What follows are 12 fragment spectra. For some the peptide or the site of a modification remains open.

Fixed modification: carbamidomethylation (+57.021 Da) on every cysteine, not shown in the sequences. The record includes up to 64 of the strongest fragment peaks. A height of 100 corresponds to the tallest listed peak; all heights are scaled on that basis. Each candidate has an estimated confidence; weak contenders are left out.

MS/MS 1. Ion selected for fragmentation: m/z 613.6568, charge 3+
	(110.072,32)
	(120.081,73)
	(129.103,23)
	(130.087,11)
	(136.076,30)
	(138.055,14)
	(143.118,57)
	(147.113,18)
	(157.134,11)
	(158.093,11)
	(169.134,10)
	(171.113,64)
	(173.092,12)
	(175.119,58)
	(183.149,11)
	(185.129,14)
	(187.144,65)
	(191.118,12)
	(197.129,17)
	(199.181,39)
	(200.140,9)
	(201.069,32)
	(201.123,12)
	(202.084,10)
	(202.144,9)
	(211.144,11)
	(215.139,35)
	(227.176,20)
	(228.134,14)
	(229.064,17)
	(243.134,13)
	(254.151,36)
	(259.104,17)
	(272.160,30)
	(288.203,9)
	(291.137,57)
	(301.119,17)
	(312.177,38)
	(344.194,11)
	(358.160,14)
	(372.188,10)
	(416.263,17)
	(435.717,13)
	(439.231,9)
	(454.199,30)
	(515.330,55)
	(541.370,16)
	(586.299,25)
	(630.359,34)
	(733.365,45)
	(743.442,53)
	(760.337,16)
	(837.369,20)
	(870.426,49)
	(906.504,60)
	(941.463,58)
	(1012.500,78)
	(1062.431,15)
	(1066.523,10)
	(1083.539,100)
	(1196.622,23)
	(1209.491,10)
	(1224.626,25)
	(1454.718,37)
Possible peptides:
* VATLGSNLAAAHFFTYR	99%
Molecular formula: C85H127N23O23
Explained intensity: 58%
Species: Spodoptera frugiperda
Order taken from the database: V1-A2, G5-N7, T15-Y16
Annotation:
| m/z | ion |
|---|---|
| 110.072 | Imm-H |
| 120.081 | Imm-F |
| 136.076 | Imm-Y |
| 143.118 | a2 |
| 157.134 | internal-LA-CO |
| 158.093 | y1-NH3 |
| 171.113 | b2 |
| 173.092 | internal-AT |
| 175.119 | y1 |
| 185.129 | internal-LA |
| 187.144 | internal-TL-CO |
| 197.129 | internal-TL-H2O |
| 200.140 | internal-NL-CO |
| 202.084 | internal-SN |
| 215.139 | internal-TL |
| 228.134 | internal-NL |
| 254.151 | b3-H2O |
| 259.104 | internal-GSN |
| 272.160 | b3 |
| 372.188 | internal-LGSN |
| 435.717 | y6^2 |
| 439.231 | y3 |
| 586.299 | y4 |
| 733.365 | y5 |
| 870.426 | y6 |
| 941.463 | y7 |
| 1012.500 | y8 |
| 1083.539 | y9 |
| 1196.622 | y10 |
| 1454.718 | y13 |

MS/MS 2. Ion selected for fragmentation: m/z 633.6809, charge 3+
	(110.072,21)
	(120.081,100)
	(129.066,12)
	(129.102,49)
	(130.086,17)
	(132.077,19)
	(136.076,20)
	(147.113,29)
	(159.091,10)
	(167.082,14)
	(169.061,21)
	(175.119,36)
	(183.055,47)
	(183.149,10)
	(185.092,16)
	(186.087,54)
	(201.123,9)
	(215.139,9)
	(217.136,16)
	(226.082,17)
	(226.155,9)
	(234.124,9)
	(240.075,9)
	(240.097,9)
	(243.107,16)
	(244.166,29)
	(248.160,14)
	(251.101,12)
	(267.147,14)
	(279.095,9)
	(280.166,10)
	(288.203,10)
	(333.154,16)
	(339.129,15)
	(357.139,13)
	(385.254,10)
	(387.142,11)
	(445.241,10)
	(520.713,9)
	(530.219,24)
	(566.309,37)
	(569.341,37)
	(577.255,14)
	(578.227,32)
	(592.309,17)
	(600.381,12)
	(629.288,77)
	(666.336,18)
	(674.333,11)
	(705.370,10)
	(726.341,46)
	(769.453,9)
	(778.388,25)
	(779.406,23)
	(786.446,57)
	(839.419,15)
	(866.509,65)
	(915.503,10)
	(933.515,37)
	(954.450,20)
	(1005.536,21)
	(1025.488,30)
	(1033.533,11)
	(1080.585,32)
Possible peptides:
* REEDVPPPIPSLPISPR	90%
Molecular formula: C85H139N23O26
Explained intensity: 23%
Order taken from the database: R1-D4, P7-I9, S11-L12, P13-P16
Annotation:
| m/z | ion |
|---|---|
| 175.119 | y1 |
| 530.219 | b4 |
| 569.341 | y5 |
| 629.288 | b5 |
| 705.370 | b13-H2O^2 |
| 726.341 | b6 |
| 769.453 | y7 |
| 866.509 | y8 |
| 1005.536 | a9 |
| 1033.533 | b9 |

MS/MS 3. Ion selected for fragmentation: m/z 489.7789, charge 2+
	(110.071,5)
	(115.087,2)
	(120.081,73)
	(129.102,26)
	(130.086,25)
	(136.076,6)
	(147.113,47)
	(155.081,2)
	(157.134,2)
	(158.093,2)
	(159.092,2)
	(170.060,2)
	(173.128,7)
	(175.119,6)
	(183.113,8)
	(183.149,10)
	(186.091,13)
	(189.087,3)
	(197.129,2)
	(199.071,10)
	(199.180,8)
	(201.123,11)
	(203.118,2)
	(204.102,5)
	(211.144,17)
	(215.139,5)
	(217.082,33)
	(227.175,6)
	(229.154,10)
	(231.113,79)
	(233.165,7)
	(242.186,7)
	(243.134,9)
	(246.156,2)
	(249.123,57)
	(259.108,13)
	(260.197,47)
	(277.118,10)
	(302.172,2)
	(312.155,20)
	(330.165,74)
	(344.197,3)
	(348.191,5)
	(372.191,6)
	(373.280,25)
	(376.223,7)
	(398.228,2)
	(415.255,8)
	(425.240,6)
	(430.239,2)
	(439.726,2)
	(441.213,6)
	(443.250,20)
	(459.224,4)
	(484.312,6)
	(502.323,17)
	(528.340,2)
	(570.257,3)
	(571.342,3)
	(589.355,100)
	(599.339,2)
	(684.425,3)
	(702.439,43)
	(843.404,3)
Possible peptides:
* EFLSELLK	50%
* EFISELIK	50%
Annotation, taking the likeliest candidate:
| m/z | ion |
|---|---|
| 120.081 | Imm-F |
| 129.102 | y1-H2O |
| 130.086 | y1-NH3 |
| 147.113 | y1 |
| 173.128 | internal-LS-CO |
| 183.113 | internal-LS-H2O |
| 189.087 | internal-SE-CO |
| 199.071 | internal-SE-H2O |
| 199.180 | internal-LL-CO |
| 201.123 | internal-LS |
| 215.139 | internal-EL-CO |
| 217.082 | internal-SE |
| 227.175 | internal-LL |
| 242.186 | y2-H2O |
| 243.134 | internal-EL |
| 249.123 | a2 |
| 259.108 | b2-H2O |
| 260.197 | y2 |
| 277.118 | b2 |
| 312.155 | internal-LSE-H2O |
| 330.165 | internal-LSE |
| 348.191 | internal-FLS |
| 372.191 | b3-H2O |
| 373.280 | y3 |
| 443.250 | internal-LSEL |
| 459.224 | b4-H2O |
| 484.312 | y4-H2O |
| 502.323 | y4 |
| 571.342 | y5-H2O |
| 589.355 | y5 |
| 684.425 | y6-H2O |
| 702.439 | y6 |

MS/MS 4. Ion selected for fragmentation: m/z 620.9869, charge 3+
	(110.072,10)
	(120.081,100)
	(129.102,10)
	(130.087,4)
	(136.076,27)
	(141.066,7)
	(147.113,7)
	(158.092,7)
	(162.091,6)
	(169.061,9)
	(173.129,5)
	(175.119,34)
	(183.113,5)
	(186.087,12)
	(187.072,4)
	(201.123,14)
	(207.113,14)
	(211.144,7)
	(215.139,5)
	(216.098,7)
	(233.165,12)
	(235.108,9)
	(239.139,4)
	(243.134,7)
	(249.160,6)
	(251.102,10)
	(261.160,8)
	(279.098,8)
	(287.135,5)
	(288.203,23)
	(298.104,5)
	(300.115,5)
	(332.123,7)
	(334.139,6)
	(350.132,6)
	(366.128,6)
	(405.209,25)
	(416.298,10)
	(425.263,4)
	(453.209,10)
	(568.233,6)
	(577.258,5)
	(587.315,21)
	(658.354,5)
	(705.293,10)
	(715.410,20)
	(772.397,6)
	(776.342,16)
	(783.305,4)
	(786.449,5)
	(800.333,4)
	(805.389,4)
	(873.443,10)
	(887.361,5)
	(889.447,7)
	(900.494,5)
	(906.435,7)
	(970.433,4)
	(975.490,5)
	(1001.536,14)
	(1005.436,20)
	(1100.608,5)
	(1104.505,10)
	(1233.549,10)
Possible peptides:
* KANEGEFLVTNAPSDLR	99%
Molecular formula: C80H129N23O28
Explained intensity: 34%
Order taken from the database: K1-L8, P13-D15
Annotation:
| m/z | ion |
|---|---|
| 120.081 | Imm-F |
| 158.092 | y1-NH3 |
| 175.119 | y1 |
| 183.113 | b2-NH3 |
| 287.135 | internal-TNA |
| 288.203 | y2 |
| 334.139 | internal-GEF |
| 587.315 | y5 |
| 658.354 | y6 |
| 772.397 | y7 |
| 873.443 | y8 |
| 889.447 | b8 |

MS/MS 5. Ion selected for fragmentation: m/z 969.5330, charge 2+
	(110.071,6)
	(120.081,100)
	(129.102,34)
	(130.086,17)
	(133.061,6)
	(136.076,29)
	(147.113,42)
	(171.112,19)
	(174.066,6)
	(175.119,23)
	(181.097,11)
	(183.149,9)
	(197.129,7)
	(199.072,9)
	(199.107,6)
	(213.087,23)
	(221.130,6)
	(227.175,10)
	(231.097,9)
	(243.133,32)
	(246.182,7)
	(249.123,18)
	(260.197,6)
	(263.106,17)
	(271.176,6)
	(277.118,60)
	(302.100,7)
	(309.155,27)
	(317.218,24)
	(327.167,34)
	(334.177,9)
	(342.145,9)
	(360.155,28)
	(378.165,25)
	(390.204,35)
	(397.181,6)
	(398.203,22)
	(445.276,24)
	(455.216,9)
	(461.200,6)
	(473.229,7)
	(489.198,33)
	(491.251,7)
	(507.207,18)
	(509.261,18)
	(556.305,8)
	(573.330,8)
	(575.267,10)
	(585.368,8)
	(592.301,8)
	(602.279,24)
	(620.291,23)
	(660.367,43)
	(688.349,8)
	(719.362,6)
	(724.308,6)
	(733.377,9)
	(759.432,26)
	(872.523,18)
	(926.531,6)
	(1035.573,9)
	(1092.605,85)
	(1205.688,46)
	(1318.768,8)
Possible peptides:
* ETFELLLGYLVSQGAAVK	99%
Molecular formula: C90H144N20O27
Explained intensity: 75%
Order taken from the database: E1-T2, G14-A15
Annotation:
| m/z | ion |
|---|---|
| 120.081 | Imm-F |
| 129.102 | y1-H2O |
| 130.086 | y1-NH3 |
| 136.076 | Imm-Y |
| 147.113 | y1 |
| 171.112 | internal-LG |
| 213.087 | b2-H2O |
| 221.130 | internal-TF-CO |
| 227.175 | internal-LL |
| 231.097 | b2 |
| 243.133 | internal-EL |
| 246.182 | y2 |
| 249.123 | internal-TF |
| 277.118 | internal-FE |
| 317.218 | y3 |
| 334.177 | internal-LGY |
| 360.155 | b3-H2O |
| 378.165 | b3 |
| 390.204 | internal-FEL |
| 445.276 | y5 |
| 489.198 | b4-H2O |
| 491.251 | internal-TFEL |
| 507.207 | b4 |
| 556.305 | y6-NH3 |
| 573.330 | y6 |
| 592.301 | a5 |
| 602.279 | b5-H2O |
| 620.291 | b5 |
| 660.367 | y7 |
| 733.377 | b6 |
| 759.432 | y8 |
| 872.523 | y9 |
| 1035.573 | y10 |
| 1092.605 | y11 |
| 1205.688 | y12 |
| 1318.768 | y13 |

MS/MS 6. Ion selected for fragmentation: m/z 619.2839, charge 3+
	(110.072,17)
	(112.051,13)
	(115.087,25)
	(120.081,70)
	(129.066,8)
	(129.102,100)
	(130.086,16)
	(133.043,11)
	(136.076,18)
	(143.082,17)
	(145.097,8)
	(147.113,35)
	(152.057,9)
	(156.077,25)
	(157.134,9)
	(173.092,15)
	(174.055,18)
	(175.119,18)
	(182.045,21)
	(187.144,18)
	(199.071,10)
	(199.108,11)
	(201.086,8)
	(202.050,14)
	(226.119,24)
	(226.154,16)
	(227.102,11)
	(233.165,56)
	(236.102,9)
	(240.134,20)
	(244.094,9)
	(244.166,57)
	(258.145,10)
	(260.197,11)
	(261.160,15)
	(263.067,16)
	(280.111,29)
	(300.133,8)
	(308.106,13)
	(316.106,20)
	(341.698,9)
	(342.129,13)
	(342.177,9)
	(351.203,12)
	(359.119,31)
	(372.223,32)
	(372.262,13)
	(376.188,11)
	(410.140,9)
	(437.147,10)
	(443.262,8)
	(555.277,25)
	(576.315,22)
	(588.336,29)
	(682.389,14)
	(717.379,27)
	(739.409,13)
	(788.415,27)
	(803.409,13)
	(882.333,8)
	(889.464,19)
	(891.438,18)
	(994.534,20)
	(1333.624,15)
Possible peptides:
* IFDM[+15.9949]SGGDQTAESEKPK	95%
Molecular formula: C77H122N20O31S
Explained intensity: 41%
Order taken from the database: I1-F2, S5-Q9, S13-E14
Annotation:
| m/z | ion |
|---|---|
| 120.081 | Imm-F |
| 129.102 | y1-H2O |
| 130.086 | y1-NH3 |
| 147.113 | y1 |
| 226.154 | y2-H2O |
| 233.165 | a2 |
| 244.166 | y2 |
| 261.160 | b2 |
| 372.262 | y3 |
| 376.188 | b3 |
| 410.140 | internal-FDM[+15.9949] |
| 588.336 | y5 |
| 717.379 | y6 |
| 788.415 | y7 |
| 889.464 | y8 |
| 1333.624 | y13 |

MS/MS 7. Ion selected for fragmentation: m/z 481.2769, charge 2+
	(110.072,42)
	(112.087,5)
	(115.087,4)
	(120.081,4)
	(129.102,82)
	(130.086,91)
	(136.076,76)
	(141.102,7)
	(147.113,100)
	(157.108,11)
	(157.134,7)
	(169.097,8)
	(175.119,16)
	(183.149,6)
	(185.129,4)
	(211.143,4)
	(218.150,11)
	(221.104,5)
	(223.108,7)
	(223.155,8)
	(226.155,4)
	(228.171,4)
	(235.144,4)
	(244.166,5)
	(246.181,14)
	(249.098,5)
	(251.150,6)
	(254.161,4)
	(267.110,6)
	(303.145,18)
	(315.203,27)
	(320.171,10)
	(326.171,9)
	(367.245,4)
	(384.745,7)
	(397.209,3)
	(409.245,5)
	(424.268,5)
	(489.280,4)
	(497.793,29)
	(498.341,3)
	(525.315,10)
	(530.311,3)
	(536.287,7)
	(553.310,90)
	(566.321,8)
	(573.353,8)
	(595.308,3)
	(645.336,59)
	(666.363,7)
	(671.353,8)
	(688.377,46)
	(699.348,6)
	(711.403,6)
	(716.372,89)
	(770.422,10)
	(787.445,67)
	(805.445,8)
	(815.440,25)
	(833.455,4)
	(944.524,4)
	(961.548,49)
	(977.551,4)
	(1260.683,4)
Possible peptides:
* RPIGEYVK	99%
Molecular formula: C44H72N12O12
Explained intensity: 67%
Species: Spodoptera frugiperda
Order taken from the database: none
Annotation:
| m/z | ion |
|---|---|
| 112.087 | Imm-R-NH3 |
| 129.102 | y1-H2O |
| 130.086 | y1-NH3 |
| 136.076 | Imm-Y |
| 147.113 | y1 |
| 183.149 | internal-PI-CO |
| 211.143 | internal-PI |
| 228.171 | y2-H2O |
| 246.181 | y2 |
| 254.161 | b2 |
| 367.245 | b3 |
| 397.209 | internal-PIGE |
| 409.245 | y3 |
| 424.268 | b4 |
| 525.315 | a5 |
| 536.287 | b5-NH3 |
| 553.310 | b5 |
| 595.308 | y5 |
| 688.377 | a6 |
| 699.348 | b6-NH3 |
| 716.372 | b6 |
| 787.445 | a7 |
| 805.445 | y7 |
| 815.440 | b7 |
| 961.548 | p |

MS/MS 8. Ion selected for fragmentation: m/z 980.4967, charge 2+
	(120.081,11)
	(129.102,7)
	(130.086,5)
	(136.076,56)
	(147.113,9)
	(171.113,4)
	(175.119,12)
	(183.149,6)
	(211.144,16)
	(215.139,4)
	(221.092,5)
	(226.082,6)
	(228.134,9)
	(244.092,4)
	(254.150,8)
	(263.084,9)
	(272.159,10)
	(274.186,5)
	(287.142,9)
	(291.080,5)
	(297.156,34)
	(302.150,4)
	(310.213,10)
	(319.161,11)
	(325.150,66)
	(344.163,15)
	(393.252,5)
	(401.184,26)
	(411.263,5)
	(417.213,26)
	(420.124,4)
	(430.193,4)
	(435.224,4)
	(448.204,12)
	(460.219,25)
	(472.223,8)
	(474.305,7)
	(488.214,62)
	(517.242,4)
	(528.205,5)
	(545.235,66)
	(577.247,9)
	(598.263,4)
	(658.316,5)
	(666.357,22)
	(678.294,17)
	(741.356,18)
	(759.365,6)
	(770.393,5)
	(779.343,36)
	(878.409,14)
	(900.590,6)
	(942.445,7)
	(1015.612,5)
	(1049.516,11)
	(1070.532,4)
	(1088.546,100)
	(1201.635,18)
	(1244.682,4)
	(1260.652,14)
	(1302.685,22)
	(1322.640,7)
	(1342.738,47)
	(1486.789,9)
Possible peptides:
* [-17.0265]-QNVYGLTLPLVTTEEGDK	99%
Molecular formula: C87H138N20O31
Explained intensity: 69%
Order taken from the database: Q1-N2, P9-L10, G16-D17
Annotation:
| m/z | ion |
|---|---|
| 129.102 | y1-H2O |
| 130.086 | y1-NH3 |
| 136.076 | Imm-Y |
| 147.113 | y1 |
| 171.113 | internal-GL |
| 183.149 | internal-LP-CO |
| 211.144 | internal-LP |
| 215.139 | internal-LT |
| 221.092 | internal-YG |
| 226.082 | b2 |
| 254.150 | internal-GLT-H2O |
| 272.159 | internal-GLT |
| 297.156 | a3 |
| 310.213 | internal-PLV |
| 319.161 | y3 |
| 325.150 | b3 |
| 430.193 | y4-H2O |
| 435.224 | internal-YGLT |
| 448.204 | y4 |
| 460.219 | a4 |
| 488.214 | b4 |
| 517.242 | a5 |
| 528.205 | b5-NH3 |
| 545.235 | b5 |
| 577.247 | y5 |
| 658.316 | b6 |
| 678.294 | y6 |
| 741.356 | b7-H2O |
| 759.365 | b7 |
| 779.343 | y7 |
| 878.409 | y8 |
| 1070.532 | y10-H2O |
| 1088.546 | y10 |
| 1201.635 | y11 |
| 1302.685 | y12 |

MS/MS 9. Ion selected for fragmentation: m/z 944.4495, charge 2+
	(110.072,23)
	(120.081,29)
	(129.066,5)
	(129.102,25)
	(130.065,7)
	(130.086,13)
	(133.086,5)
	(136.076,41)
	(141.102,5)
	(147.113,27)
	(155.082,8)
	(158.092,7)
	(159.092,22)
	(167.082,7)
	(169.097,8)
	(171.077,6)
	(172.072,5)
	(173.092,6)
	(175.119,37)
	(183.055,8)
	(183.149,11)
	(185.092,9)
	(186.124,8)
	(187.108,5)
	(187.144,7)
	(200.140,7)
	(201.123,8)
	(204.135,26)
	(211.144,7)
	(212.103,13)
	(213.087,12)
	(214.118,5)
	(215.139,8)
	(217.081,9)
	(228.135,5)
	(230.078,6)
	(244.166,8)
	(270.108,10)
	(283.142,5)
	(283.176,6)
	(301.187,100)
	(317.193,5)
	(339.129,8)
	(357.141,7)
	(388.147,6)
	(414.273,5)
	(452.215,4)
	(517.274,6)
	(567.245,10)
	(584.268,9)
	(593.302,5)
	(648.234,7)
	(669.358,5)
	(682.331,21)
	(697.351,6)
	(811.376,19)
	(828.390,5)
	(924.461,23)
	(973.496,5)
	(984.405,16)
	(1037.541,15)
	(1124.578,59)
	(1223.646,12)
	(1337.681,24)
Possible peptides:
* TDNGYNVSIIEGMTAFR	99%
Molecular formula: C81H126N22O28S
Explained intensity: 36%
Order taken from the database: T1-D2, N3-G4, G12-F16
Annotation:
| m/z | ion |
|---|---|
| 120.081 | Imm-F |
| 136.076 | Imm-Y |
| 158.092 | y1-NH3 |
| 175.119 | y1 |
| 217.081 | b2 |
| 388.147 | b4 |
| 648.234 | b6-NH3 |
| 682.331 | y6 |
| 811.376 | y7 |
| 924.461 | y8 |
| 1037.541 | y9 |
| 1124.578 | y10 |
| 1223.646 | y11 |
| 1337.681 | y12 |

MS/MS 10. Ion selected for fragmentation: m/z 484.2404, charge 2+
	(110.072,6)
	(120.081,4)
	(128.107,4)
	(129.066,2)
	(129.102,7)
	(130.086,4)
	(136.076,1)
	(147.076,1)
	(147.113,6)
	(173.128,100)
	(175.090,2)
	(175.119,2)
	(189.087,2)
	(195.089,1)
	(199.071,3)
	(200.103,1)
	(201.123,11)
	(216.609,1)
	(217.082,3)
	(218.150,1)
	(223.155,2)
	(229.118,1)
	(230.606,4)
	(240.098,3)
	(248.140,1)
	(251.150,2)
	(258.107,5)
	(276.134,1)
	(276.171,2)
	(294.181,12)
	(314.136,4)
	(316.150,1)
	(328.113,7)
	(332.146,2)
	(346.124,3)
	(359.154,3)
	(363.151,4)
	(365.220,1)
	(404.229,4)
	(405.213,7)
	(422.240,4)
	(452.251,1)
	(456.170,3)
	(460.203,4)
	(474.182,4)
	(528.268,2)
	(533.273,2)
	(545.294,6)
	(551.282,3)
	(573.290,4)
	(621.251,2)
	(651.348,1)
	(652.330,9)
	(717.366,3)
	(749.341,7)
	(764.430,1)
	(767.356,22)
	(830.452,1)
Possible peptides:
* SLDTEQFK	99%
Molecular formula: C42H66N10O16
Explained intensity: 78%
Species: Spodoptera frugiperda
Order taken from the database: S1-L2
Annotation:
| m/z | ion |
|---|---|
| 120.081 | Imm-F |
| 129.102 | y1-H2O |
| 130.086 | y1-NH3 |
| 147.113 | y1 |
| 173.128 | a2 |
| 189.087 | internal-DT-CO |
| 199.071 | internal-DT-H2O |
| 201.123 | b2 |
| 217.082 | internal-DT |
| 229.118 | internal-LD |
| 240.098 | internal-EQ-H2O |
| 248.140 | internal-QF-CO |
| 258.107 | internal-EQ |
| 276.134 | internal-QF |
| 276.171 | y2-H2O |
| 294.181 | y2 |
| 316.150 | b3 |
| 328.113 | internal-DTE-H2O |
| 346.124 | internal-DTE |
| 359.154 | internal-TEQ |
| 404.229 | y3-H2O |
| 405.213 | y3-NH3 |
| 422.240 | y3 |
| 474.182 | internal-DTEQ |
| 533.273 | y4-H2O |
| 551.282 | y4 |
| 652.330 | y5 |
| 749.341 | y6-H2O |
| 767.356 | y6 |

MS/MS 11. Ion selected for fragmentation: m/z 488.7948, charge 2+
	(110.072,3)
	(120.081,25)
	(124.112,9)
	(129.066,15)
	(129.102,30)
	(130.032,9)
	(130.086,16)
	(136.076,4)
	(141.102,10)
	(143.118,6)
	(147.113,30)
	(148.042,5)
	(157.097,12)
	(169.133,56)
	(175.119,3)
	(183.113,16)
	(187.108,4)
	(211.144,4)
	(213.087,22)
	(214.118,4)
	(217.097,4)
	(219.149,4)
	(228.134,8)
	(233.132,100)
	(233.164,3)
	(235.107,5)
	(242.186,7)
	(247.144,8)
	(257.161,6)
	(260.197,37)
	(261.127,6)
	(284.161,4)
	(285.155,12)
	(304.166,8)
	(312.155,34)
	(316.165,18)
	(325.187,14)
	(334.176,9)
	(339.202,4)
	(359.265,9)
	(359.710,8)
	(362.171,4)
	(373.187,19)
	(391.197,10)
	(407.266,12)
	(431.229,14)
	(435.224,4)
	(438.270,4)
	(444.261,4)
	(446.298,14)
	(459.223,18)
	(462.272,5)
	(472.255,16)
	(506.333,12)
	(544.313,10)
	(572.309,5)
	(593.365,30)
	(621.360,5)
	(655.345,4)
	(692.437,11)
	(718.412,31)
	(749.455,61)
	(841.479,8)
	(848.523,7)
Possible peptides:
* GAVGVFSVLK	99%
Molecular formula: C46H77N11O12
Explained intensity: 40%
Order taken from the database: G1-A2
Annotation:
| m/z | ion |
|---|---|
| 120.081 | Imm-F |
| 129.066 | b2 |
| 129.102 | y1-H2O |
| 130.086 | y1-NH3 |
| 147.113 | y1 |
| 228.134 | b3 |
| 242.186 | y2-H2O |
| 257.161 | a4 |
| 260.197 | y2 |
| 285.155 | b4 |
| 304.166 | internal-GVF |
| 316.165 | internal-VFS-H2O |
| 334.176 | internal-VFS |
| 359.265 | y3 |
| 391.197 | internal-GVFS |
| 446.298 | y4 |
| 593.365 | y5 |
| 692.437 | y6 |
| 749.455 | y7 |
| 848.523 | y8 |

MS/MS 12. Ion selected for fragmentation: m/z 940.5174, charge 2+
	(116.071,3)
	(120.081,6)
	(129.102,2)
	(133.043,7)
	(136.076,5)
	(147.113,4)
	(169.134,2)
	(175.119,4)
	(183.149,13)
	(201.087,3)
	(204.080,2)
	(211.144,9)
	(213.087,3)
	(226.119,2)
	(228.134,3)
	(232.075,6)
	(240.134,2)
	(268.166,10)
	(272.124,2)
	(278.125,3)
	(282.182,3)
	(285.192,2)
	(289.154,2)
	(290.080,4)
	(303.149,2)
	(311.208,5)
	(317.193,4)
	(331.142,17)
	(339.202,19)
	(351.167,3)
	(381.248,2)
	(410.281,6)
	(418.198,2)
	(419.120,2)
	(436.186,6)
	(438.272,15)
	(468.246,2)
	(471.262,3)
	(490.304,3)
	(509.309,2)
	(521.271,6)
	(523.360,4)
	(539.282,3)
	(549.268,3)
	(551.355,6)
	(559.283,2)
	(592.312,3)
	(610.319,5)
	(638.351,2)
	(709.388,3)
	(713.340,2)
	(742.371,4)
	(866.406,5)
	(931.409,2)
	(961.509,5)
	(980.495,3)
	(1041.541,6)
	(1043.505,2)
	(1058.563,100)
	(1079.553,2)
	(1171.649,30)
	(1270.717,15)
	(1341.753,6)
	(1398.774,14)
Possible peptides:
* EAAPLGAVLPPYLAAEAAR	99%
Molecular formula: C86H138N22O25
Explained intensity: 70%
Order taken from the database: E1-A2, P4-L5, P11-E16
Annotation:
| m/z | ion |
|---|---|
| 136.076 | Imm-Y |
| 175.119 | y1 |
| 183.149 | internal-PL-CO |
| 201.087 | b2 |
| 211.144 | internal-PL |
| 228.134 | internal-GAV |
| 240.134 | internal-AAP |
| 268.166 | internal-PLG |
| 272.124 | b3 |
| 282.182 | internal-APL |
| 317.193 | y3 |
| 339.202 | internal-APLG |
| 351.167 | b4-H2O |
| 381.248 | internal-AVLP |
| 438.272 | internal-PLGAV |
| 471.262 | internal-LPPY |
| 521.271 | b6-H2O |
| 539.282 | b6 |
| 551.355 | internal-PLGAVL |
| 592.312 | b7-H2O |
| 610.319 | b7 |
| 709.388 | b8 |
| 961.509 | y9 |
| 1041.541 | y10-NH3 |
| 1058.563 | y10 |
| 1171.649 | y11 |
| 1270.717 | y12 |
| 1341.753 | y13 |
| 1398.774 | y14 |

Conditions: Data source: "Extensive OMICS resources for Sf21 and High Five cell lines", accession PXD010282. Species in the dataset: Spodoptera frugiperda and Trichoplusia ni. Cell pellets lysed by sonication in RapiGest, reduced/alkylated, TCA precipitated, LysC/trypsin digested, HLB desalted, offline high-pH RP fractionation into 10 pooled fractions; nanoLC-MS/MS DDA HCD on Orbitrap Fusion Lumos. Digest: trypsin. Where isotope peaks gave a fragment's charge, it was converted to its singly charged m/z.